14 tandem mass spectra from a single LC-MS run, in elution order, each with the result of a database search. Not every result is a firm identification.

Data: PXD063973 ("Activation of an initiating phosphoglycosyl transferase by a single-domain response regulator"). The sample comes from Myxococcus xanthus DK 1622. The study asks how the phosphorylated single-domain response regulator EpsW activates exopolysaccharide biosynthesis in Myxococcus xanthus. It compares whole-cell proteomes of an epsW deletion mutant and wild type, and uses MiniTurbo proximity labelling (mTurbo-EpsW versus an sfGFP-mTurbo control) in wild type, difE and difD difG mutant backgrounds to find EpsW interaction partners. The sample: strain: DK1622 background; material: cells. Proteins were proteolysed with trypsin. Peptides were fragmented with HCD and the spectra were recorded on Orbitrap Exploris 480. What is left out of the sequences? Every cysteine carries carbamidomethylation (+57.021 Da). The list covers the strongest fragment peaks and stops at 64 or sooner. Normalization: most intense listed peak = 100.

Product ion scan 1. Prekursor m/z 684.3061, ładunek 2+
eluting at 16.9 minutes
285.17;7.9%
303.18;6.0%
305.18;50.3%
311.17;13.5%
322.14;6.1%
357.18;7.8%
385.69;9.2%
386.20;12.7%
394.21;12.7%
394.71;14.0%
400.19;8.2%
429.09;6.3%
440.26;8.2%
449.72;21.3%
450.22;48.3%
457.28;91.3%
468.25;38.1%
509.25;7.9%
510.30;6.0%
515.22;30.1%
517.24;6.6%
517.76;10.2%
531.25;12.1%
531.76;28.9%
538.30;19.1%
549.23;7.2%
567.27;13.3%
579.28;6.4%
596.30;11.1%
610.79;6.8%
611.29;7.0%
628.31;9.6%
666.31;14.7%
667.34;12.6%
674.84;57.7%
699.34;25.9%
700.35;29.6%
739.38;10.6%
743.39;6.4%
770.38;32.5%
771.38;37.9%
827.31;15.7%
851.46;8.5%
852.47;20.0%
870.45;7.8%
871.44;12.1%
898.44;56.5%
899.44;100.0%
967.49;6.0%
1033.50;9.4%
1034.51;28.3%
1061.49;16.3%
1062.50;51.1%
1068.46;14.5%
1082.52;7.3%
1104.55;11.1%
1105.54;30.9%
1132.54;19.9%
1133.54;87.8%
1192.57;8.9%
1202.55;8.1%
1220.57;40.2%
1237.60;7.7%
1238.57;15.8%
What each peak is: 357.18 (b4), 549.23 (y5), 827.31 (y7), 1068.46 (y10)
Sequence: AEVGIAYDGDSDR
How sure: highly likely, 90%
PTMs: none
Formula: C56H86N16O24
Monoisotopic mass: 1366.6001 Da
Mass error: -1.8 ppm
Intensity explained: 3%

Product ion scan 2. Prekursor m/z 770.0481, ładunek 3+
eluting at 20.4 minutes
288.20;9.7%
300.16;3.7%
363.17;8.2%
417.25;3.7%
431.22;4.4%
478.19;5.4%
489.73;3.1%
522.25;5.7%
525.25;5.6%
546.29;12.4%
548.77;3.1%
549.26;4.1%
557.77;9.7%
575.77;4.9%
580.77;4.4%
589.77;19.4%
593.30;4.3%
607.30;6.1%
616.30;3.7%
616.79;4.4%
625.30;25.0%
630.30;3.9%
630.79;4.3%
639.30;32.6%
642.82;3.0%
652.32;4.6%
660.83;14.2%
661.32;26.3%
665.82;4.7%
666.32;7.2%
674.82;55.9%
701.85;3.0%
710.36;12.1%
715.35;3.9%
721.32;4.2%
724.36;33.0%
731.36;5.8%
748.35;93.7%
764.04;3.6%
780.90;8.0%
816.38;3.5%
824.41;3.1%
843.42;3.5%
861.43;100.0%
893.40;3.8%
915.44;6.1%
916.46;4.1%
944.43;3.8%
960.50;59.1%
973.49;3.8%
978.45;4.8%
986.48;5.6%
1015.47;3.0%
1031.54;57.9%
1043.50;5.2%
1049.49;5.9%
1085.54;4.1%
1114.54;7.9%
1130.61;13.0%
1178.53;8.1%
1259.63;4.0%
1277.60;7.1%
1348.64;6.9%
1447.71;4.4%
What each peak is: 288.20 (y2), 300.16 (internal AEV), 363.17 (b3), 417.25 (y3), 431.22 (y7 2+), 478.19 (b4), 489.73 (b8 2+), 525.25 (b9 2+), 546.29 (y4), 580.77 (b10-H2O 2+), 589.77 (b10 2+), 630.30 (b11-H2O 2+), 630.79 (b11-NH3 2+), 639.30 (b11 2+), 661.32 (y5), 665.82 (b12-H2O 2+), 666.32 (b12-NH3 2+), 674.82 (b12 2+), 715.35 (b13-H2O 2+), 721.32 (b6), 724.36 (b13 2+), 748.35 (y6), 764.04 (precursor-H2O 3+), 780.90 (b14 2+), 824.41 (b15 2+), 843.42 (y7-H2O), 861.43 (y7), 960.50 (y8), 973.49 (y17 2+), 978.45 (b8), 1031.54 (y9), 1049.49 (b9), 1130.61 (y10), 1178.53 (b10), 1277.60 (b11), 1348.64 (b12), 1447.71 (b13)
Sequence: YAQDKDKEAEVAVISDEELR
How sure: almost certain, 99%
PTMs: none
Formula: C98H158N26O38
Monoisotopic mass: 2307.1230 Da
Mass error: -0.2 ppm
Intensity explained: 79%

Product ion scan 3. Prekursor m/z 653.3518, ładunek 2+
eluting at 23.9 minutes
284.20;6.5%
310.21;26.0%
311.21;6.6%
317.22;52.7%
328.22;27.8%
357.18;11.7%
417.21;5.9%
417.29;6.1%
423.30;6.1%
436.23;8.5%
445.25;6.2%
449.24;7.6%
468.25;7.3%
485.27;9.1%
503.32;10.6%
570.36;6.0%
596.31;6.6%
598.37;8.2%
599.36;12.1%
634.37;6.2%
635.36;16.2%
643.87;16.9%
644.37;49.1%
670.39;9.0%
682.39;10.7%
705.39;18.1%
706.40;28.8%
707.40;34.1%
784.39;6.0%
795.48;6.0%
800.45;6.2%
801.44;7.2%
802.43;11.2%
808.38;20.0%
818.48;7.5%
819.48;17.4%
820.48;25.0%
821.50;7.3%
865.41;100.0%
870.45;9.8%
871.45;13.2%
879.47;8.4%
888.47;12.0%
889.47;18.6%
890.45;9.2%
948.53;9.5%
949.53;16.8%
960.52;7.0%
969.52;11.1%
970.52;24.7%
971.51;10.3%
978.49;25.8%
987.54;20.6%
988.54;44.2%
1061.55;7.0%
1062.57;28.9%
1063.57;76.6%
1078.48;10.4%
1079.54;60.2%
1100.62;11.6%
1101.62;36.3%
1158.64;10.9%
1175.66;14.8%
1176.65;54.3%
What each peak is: 310.21 (b3-H2O), 328.22 (b3), 423.30 (b4-H2O), 800.45 (b9), 808.38 (y8), 865.41 (y9), 978.49 (y10), 1079.54 (y11)
Sequence: LITIGGGTSEVMK
How sure: highly likely, 90%
PTMs: none
Formula: C56H100N14O19S
Monoisotopic mass: 1304.7010 Da
Mass error: -9.1 ppm
Intensity explained: 23%
Probable co-eluting peptide: KLNEIAMSVIGK (2+, m/z 651.88): 317.22 (y3), 485.27 (b4), 705.39 (y7), 818.48 (y8)

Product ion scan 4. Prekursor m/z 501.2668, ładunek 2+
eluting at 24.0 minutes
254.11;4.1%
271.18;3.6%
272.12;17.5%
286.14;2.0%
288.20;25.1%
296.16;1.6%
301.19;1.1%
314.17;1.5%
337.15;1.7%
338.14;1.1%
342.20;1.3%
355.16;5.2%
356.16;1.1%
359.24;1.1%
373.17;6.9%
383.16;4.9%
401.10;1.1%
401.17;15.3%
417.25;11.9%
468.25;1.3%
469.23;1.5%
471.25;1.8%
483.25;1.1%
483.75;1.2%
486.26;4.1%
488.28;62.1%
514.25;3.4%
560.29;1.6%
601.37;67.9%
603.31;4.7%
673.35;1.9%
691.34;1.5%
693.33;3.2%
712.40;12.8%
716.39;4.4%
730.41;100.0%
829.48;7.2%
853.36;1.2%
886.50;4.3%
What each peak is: 271.18 (y2-NH3), 286.14 (b3), 288.20 (y2), 296.16 (internal IEA-H2O), 301.19 (y5 2+), 314.17 (internal IEA), 359.24 (y3), 373.17 (a4), 383.16 (b4-H2O), 401.17 (b4), 471.25 (y4-NH3), 486.26 (a5), 488.28 (y4), 514.25 (b5), 601.37 (y5), 716.39 (y6)
Sequence: VGEDIEALR
How sure: almost certain, 99%
PTMs: none
Formula: C42H72N12O16
Monoisotopic mass: 1000.5189 Da
Mass error: +0.1 ppm
Intensity explained: 52%

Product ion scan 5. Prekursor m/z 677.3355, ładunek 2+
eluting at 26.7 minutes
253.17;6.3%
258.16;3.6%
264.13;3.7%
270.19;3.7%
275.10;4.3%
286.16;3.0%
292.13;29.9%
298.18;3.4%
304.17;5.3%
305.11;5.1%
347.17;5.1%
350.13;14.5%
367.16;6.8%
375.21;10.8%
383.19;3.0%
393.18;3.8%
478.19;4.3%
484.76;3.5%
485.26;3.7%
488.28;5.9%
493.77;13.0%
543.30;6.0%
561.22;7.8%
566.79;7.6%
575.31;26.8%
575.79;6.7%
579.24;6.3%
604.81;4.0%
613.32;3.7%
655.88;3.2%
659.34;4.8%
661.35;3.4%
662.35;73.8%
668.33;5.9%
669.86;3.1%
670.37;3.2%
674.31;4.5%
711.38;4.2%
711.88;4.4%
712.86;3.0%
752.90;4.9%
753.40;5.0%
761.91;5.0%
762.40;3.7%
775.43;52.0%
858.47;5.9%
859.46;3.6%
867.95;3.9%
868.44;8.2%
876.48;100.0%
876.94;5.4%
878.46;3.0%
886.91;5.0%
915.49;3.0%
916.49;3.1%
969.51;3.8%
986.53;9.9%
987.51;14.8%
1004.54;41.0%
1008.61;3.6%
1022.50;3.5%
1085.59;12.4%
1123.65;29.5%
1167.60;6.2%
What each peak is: 264.13 (internal YQ-CO), 292.13 (internal YQ), 304.17 (y2), 350.13 (b3), 393.18 (internal YQT), 478.19 (b4), 488.28 (y4), 493.77 (y9-H2O 2+), 575.31 (y5), 575.79 (y10-NH3 2+), 579.24 (b5), 662.35 (y6), 668.33 (precursor-H2O 2+), 674.31 (b6-H2O), 775.43 (y7), 858.47 (y8-H2O), 859.46 (y8-NH3), 876.48 (y8), 986.53 (y9-H2O), 987.51 (y9-NH3), 1004.54 (y9), 1167.60 (y10)
Sequence: DAYQTLSSLAER
How sure: almost certain, 99%
PTMs: none
Formula: C57H92N16O22
Monoisotopic mass: 1352.6572 Da
Mass error: -0.6 ppm
Intensity explained: 66%

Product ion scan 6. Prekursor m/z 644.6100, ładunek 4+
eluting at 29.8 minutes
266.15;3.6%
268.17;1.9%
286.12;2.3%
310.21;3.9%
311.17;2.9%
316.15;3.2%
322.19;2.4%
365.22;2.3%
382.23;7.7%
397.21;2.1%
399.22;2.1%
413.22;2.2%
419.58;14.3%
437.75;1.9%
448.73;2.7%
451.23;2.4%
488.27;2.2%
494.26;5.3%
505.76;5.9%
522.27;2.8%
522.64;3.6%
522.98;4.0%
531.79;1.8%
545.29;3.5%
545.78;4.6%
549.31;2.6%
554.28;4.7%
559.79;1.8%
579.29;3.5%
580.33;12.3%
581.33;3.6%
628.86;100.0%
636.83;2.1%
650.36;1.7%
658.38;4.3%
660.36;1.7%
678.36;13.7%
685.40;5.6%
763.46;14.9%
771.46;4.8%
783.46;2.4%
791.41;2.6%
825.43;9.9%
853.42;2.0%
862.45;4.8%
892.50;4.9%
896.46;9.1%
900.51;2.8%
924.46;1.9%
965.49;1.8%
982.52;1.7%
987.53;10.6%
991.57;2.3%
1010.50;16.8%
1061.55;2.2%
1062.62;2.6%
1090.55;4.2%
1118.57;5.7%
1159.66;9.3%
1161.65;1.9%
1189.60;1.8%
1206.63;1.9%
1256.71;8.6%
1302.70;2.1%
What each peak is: 266.15 (internal PPA), 268.17 (internal PAV), 310.21 (internal PVI), 311.17 (internal NPV), 322.19 (b3), 365.22 (internal PPAV), 382.23 (y7 2+), 397.21 (internal PAVE), 413.22 (b8 2+), 419.58 (y12 3+), 437.75 (y8-H2O 2+), 448.73 (b9 2+), 451.23 (b4), 494.26 (internal PPAVE), 505.76 (b10 2+), 522.27 (b5), 522.64 (y15 3+), 522.98 (y15 3+ 13C), 554.28 (b11 2+), 579.29 (b6), 580.33 (y11 2+), 628.86 (y12 2+), 650.36 (a7), 660.36 (b13 2+), 678.36 (b7), 685.40 (y13 2+), 763.46 (y7), 783.46 (y15 2+), 825.43 (b8), 892.50 (y8), 896.46 (b9), 991.57 (y9), 1010.50 (b10), 1159.66 (y11), 1189.60 (b12-NH3), 1206.63 (b12), 1256.71 (y12), 1302.70 (b13-NH3)
Sequence: ALHEAGVFANPVIPPAVEPGHALIR
How sure: almost certain, 99%
PTMs: none
Formula: C119H187N33O31
Monoisotopic mass: 2574.4071 Da
Mass error: +1.5 ppm
Intensity explained: 78%

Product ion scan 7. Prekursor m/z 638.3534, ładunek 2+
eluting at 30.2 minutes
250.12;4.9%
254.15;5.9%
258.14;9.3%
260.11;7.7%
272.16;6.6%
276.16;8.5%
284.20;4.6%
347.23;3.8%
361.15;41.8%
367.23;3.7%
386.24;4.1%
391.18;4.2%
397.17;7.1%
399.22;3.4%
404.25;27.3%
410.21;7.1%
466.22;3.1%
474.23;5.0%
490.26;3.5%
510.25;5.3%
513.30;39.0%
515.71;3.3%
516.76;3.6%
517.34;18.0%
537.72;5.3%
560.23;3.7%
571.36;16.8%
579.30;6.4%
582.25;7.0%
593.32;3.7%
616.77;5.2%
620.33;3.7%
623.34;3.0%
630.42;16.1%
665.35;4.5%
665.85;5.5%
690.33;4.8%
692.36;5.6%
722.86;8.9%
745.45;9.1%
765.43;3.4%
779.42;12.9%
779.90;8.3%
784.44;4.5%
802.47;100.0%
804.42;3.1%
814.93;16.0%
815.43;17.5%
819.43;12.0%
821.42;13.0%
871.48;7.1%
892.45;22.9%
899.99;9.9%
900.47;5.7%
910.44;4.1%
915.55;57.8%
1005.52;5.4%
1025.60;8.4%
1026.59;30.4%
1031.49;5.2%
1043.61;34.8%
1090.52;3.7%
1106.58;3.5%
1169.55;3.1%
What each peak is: 254.15 (internal IGT-H2O), 258.14 (internal GTV), 260.11 (internal MQ), 272.16 (internal IGT), 284.20 (internal IIG), 347.23 (y3), 361.15 (b3), 386.24 (y4-H2O), 399.22 (internal IGDI), 404.25 (y4), 474.23 (b4), 513.30 (y10-H2O 2+), 517.34 (y5), 630.42 (y6), 745.45 (y7), 802.47 (y8), 915.55 (y9), 1025.60 (y10-H2O), 1026.59 (y10-NH3), 1043.61 (y10)
Sequence: TMQIGDIIGTVK
How sure: almost certain, 99%
PTMs: none
Formula: C55H98N14O18S
Monoisotopic mass: 1274.6904 Da
Mass error: +1.4 ppm
Intensity explained: 59%

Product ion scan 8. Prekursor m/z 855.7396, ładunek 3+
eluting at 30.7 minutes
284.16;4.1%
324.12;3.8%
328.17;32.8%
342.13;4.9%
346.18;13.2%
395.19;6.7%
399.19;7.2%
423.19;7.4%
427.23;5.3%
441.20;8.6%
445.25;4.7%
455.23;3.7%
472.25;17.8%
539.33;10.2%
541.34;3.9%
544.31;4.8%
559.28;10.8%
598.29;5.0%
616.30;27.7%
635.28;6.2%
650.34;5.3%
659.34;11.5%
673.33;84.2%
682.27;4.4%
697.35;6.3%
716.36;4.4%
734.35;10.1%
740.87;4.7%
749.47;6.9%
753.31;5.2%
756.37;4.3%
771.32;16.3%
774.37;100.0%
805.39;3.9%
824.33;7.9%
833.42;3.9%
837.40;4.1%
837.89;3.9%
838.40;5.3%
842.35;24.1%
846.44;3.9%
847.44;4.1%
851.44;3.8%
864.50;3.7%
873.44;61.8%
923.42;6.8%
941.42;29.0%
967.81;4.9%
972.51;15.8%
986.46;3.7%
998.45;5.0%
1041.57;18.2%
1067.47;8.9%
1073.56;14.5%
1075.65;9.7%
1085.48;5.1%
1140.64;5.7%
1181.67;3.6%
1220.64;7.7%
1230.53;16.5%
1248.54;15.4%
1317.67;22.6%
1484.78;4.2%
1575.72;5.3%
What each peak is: 284.16 (internal PVS), 324.12 (b3-H2O), 328.17 (y7-H2O 2+), 342.13 (b3), 346.18 (internal PFT), 399.19 (internal DPVS), 423.19 (b4-H2O), 441.20 (b4), 445.25 (internal PFTV), 455.23 (y4-NH3), 472.25 (y4), 544.31 (internal PFTVV), 559.28 (y5), 598.29 (y6-H2O), 616.30 (y6), 650.34 (y13-H2O 2+), 659.34 (y13 2+), 673.33 (y7), 682.27 (b7-H2O), 740.87 (y14 2+), 753.31 (b8-H2O), 756.37 (y8-H2O), 771.32 (b8), 774.37 (y8), 824.33 (b9-H2O), 842.35 (b9), 873.44 (y9), 923.42 (b10-H2O), 941.42 (b10), 972.51 (y10), 998.45 (b11), 1067.47 (b12-H2O), 1073.56 (y11), 1085.48 (b12), 1220.64 (y12), 1230.53 (b13-H2O), 1248.54 (b13), 1317.67 (y13), 1575.72 (b16-H2O)
Sequence: EDPVSDGAAVGSYPFTVVTGGSPEAR
How sure: almost certain, 99%
PTMs: none
Formula: C111H169N29O41
Monoisotopic mass: 2564.2031 Da
Mass error: -2.4 ppm
Intensity explained: 81%

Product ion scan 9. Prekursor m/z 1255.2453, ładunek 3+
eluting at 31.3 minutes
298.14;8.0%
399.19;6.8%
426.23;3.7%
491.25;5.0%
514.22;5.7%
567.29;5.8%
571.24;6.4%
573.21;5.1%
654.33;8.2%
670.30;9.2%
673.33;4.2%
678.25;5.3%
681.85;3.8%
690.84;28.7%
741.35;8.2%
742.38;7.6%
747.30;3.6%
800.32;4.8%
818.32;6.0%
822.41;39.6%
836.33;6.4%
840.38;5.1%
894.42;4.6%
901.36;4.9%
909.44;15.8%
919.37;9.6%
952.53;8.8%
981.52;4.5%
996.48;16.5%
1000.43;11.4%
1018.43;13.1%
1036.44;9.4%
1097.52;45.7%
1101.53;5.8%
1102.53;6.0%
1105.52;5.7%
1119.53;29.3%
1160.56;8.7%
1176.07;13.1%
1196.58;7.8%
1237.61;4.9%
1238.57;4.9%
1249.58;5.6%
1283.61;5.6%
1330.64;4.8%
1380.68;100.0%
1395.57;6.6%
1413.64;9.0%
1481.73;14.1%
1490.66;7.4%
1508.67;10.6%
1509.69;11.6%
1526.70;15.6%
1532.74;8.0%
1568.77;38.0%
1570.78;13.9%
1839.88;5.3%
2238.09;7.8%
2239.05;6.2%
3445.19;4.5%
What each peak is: 298.14 (internal PEA), 399.19 (internal PEAT), 491.25 (internal TFEL), 514.22 (internal PEATD), 567.29 (y5), 571.24 (internal PEATDG), 573.21 (b6-H2O), 654.33 (y6), 678.25 (b7), 681.85 (y14-H2O 2+), 690.84 (y14 2+), 741.35 (y15 2+), 818.32 (b9-H2O), 822.41 (y8), 836.33 (b9), 909.44 (y9), 919.37 (b10-H2O), 996.48 (y10), 1018.43 (b11-H2O), 1036.44 (b11), 1097.52 (y11), 1119.53 (y23 2+), 1176.07 (y24 2+), 1196.58 (y12), 1249.58 (precursor-NH3 3+), 1283.61 (y13), 1380.68 (y14), 1395.57 (b14-H2O), 1481.73 (y15), 1508.67 (b15-H2O), 1526.70 (b15), 1568.77 (y16), 1839.88 (y19), 2238.09 (y23)
Sequence: TTSDDASGTTVTFELPEATDGVSTPSVTSSPASGSTFR
How sure: highly likely, 90%
PTMs: none
Formula: C157H247N41O66
Monoisotopic mass: 3762.7232 Da
Mass error: -2.4 ppm
Intensity explained: 75%

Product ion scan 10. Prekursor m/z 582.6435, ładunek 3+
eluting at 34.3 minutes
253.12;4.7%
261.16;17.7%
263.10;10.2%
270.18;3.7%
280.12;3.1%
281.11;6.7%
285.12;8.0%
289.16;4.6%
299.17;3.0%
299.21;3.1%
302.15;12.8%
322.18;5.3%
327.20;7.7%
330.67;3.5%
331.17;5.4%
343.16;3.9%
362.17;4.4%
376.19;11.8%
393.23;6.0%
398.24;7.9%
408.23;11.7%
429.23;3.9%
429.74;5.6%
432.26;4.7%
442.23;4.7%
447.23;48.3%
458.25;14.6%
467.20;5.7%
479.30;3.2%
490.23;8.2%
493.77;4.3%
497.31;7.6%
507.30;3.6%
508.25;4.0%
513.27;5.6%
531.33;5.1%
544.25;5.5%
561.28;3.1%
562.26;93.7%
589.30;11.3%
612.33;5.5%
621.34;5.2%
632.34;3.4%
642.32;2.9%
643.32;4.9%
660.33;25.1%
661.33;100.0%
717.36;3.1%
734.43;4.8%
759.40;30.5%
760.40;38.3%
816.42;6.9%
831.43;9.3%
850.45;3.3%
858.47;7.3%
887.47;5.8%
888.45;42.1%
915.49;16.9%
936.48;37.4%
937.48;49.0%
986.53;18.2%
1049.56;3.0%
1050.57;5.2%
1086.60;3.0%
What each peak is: 263.10 (b2), 270.18 (internal VAV), 289.16 (y2), 299.17 (internal QVA), 327.20 (internal VQV), 331.17 (y6 2+), 343.16 (internal DVQ), 362.17 (b3), 376.19 (y3), 398.24 (internal VQVA), 442.23 (internal DVQV), 447.23 (y4), 490.23 (b4), 544.25 (y5-H2O), 562.26 (y5), 589.30 (b5), 632.34 (a6), 642.32 (b6-H2O), 643.32 (y6-H2O), 660.33 (b6), 661.33 (y6), 759.40 (b7), 760.40 (y7), 831.43 (y8), 858.47 (b8), 888.45 (y9), 915.49 (b9), 986.53 (b10), 1086.60 (y11)
Sequence: FDVQVAVVGAVVDASNR
How sure: almost certain, 99%
PTMs: none
Formula: C76H124N22O25
Monoisotopic mass: 1744.9108 Da
Mass error: -1.2 ppm
Intensity explained: 65%

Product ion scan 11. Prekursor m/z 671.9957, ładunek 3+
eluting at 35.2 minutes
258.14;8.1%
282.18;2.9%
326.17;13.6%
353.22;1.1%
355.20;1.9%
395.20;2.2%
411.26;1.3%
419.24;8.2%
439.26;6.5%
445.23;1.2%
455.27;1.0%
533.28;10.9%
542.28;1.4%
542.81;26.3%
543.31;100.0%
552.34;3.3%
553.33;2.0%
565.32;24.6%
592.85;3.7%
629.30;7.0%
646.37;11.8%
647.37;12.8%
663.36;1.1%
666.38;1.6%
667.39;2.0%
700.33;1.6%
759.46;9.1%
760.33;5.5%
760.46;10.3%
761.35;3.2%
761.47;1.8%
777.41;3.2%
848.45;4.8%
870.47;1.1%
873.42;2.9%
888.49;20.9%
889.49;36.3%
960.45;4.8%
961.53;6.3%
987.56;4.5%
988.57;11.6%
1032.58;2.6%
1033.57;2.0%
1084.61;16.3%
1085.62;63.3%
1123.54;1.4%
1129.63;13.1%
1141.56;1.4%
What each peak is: 395.20 (y3), 542.28 (y4), 629.30 (b6), 700.33 (b7), 777.41 (y15 2+), 873.42 (y7), 960.45 (y8), 1123.54 (b12-H2O), 1141.56 (b12)
Sequence: FSPEPAAGPSLSIMSFGYR
How sure: highly likely, 90%
PTMs: none
Formula: C92H136N22O27S
Monoisotopic mass: 2012.9666 Da
Mass error: -0.7 ppm
Intensity explained: 5%
Probable co-eluting peptide: TGVPVEILNPFR (2+, m/z 671.38): 258.14 (b3), 355.20 (b4), 419.24 (y3), 533.28 (y4), 646.37 (y5), 759.46 (y6), 888.49 (y7), 987.56 (y8), 1084.61 (y9)

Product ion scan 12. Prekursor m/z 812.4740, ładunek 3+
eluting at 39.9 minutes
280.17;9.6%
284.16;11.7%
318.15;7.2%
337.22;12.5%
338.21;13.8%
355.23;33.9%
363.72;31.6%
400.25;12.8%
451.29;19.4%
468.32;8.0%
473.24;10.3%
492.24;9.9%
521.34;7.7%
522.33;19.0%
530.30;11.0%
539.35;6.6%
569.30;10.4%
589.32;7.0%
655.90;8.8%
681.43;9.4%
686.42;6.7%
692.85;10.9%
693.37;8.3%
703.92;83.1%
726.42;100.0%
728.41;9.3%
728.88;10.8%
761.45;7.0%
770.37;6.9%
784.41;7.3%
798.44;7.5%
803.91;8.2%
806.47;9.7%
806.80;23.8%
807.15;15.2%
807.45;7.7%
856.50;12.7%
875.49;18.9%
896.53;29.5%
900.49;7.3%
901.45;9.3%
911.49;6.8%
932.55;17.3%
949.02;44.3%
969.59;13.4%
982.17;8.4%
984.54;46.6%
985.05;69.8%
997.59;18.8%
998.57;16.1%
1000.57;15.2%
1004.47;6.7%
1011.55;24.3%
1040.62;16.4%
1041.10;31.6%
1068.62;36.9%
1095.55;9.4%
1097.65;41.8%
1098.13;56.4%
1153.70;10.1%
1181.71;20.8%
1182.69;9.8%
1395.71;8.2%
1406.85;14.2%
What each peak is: 337.22 (b3-H2O), 338.21 (b3-NH3), 355.23 (b3), 363.72 (y7 2+), 451.29 (b4-NH3), 468.32 (b4), 521.34 (b5-H2O), 522.33 (b5-NH3), 530.30 (y5), 539.35 (b5), 686.42 (b6), 703.92 (y14 2+), 726.42 (y7), 761.45 (y15 2+), 806.47 (precursor-H2O 3+), 806.80 (precursor-NH3 3+), 875.49 (y17 2+), 896.53 (y9), 949.02 (y18 2+), 984.54 (y19 2+), 985.05 (y19 2+ 13C), 997.59 (y10), 1011.55 (b9-H2O), 1041.10 (y20 2+), 1068.62 (y11), 1097.65 (y21 2+), 1181.71 (y12), 1406.85 (y14)
Sequence: QLLLAFLDDPKIATGLPVAQGVR
How sure: almost certain, 99%
PTMs: none
Formula: C112H187N29O31
Monoisotopic mass: 2434.3948 Da
Mass error: +2.2 ppm
Intensity explained: 66%

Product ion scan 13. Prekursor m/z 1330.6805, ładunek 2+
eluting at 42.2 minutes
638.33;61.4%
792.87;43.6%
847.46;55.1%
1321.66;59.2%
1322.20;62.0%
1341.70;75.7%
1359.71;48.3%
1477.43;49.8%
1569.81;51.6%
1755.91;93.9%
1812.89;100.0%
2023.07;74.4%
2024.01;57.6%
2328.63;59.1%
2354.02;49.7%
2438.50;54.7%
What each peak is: 638.33 (b6), 1322.20 (precursor-NH3 2+), 1341.70 (y13), 1569.81 (y15), 1755.91 (y16), 2023.07 (y19)
Sequence: QQVNPAPAVWDLPVEDLSAMVGPAR
How sure: about even, 60%

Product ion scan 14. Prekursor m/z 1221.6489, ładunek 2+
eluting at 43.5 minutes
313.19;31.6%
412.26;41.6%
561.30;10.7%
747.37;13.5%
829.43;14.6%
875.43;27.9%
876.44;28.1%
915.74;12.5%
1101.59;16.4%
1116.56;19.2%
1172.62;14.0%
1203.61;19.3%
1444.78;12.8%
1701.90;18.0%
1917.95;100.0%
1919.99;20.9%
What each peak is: 313.19 (b3), 412.26 (b4), 561.30 (y5), 747.37 (y7), 1101.59 (y11), 1172.62 (y12), 1917.95 (y19)
Sequence: ALQVLPDDFGTLAAVALGESEAVR
How sure: highly likely, 90%
PTMs: none
Formula: C108H176N28O36
Monoisotopic mass: 2441.2802 Da
Mass error: +1.2 ppm
Intensity explained: 57%